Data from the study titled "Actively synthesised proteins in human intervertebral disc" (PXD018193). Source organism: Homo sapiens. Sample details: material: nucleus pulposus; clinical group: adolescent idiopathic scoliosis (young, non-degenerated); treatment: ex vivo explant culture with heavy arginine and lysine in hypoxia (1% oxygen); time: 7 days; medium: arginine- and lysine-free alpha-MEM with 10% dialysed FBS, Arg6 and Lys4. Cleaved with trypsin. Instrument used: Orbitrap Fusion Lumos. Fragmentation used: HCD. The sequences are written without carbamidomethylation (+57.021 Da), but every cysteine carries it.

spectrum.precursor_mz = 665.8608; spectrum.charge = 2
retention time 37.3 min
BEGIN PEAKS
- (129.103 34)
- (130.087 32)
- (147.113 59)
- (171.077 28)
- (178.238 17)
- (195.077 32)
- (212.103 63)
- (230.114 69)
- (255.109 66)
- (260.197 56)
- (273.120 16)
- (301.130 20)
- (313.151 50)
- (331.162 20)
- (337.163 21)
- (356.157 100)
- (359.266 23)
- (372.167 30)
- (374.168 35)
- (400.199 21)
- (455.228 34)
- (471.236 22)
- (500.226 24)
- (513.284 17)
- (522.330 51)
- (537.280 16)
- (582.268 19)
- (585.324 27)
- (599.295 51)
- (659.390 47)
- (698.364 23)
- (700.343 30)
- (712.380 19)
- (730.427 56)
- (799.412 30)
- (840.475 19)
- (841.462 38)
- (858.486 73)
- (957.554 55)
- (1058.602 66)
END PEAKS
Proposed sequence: [Carbamyl]-TQTVQAHYVLK
Assignment confidence: probable
Modifications: carbamylation on the N-terminus; Matched intensity: 77%; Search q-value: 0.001; From protein: Alpha-2-macroglobulin (A2M, Q7SIH1); Protein's organism: Bos taurus
Ion assignments: 129.103 y1-H2O, 130.087 y1-NH3, 147.113 y1, 212.103 internal QT-H2O, 230.114 internal QT, 255.109 b2-H2O, 260.197 y2, 273.120 b2, 301.130 internal HY, 337.163 internal QAH, 356.157 b3-H2O, 359.266 y3, 372.167 internal AHY, 374.168 b3, 400.199 internal HYV, 455.228 b4-H2O, 471.236 internal AHYV, 500.226 internal QAHY, 513.284 internal HYVL, 522.330 y4, 585.324 y10-NH3^2, 659.390 y5, 730.427 y6, 841.462 y7-NH3, 858.486 y7, 957.554 y8, 1058.602 y9